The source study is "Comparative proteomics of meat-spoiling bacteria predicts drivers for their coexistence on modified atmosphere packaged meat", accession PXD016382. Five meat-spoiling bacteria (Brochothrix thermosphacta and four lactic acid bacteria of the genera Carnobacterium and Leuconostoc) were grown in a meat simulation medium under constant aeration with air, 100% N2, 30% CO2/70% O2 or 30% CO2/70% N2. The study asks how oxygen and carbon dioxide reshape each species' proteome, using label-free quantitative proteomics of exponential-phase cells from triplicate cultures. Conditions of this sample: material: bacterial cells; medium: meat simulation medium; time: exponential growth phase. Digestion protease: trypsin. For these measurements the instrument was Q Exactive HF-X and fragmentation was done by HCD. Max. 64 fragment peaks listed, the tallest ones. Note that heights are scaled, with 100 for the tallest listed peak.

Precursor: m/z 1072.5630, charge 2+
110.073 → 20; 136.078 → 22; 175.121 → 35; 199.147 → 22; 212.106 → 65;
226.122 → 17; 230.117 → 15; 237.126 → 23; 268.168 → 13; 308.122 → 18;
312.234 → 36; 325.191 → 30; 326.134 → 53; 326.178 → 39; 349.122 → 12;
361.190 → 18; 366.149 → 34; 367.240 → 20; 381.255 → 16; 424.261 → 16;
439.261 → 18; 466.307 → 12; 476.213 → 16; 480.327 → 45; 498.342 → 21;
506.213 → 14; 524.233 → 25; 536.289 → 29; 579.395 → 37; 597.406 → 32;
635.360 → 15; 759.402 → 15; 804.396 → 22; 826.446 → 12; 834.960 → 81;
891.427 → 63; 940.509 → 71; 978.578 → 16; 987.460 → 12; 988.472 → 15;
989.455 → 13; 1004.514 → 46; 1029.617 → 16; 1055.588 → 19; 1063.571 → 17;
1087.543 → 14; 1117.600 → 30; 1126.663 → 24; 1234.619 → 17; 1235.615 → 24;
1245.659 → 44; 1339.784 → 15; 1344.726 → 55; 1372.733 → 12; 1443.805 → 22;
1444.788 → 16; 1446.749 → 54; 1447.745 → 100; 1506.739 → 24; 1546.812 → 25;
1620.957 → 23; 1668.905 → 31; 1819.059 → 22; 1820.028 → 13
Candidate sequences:
1. TYPNPQVVQLISSQIDADR (0.99)
Modified residues: none
Formula: C93H150N26O32
Explained intensity: 38%
Bond coverage: 12 of 18
Residues the ladder does not order: T1-Y2, P3-N4, P5-Q6, S13-I15, A17-D18
Labelled peaks:
- 834.960: y15++
- 940.509: y17++
- 891.427: y8
- 1344.726: y12
- 1004.514: y9
- 1245.659: y11
- 175.121: y1
- 1668.905: b15
- 1117.600: y10
- 325.191: int(PQV)
- 536.289: int(PNPQV)
- 237.126: a2
- 804.396: y7
- 1443.805: y13
- 136.078: imm(Y)
- 361.190: y3
- 1063.571: prec-H2O++
- 424.261: int(PQVV)
- 635.360: int(PNPQVV)
- 826.446: y15-NH3++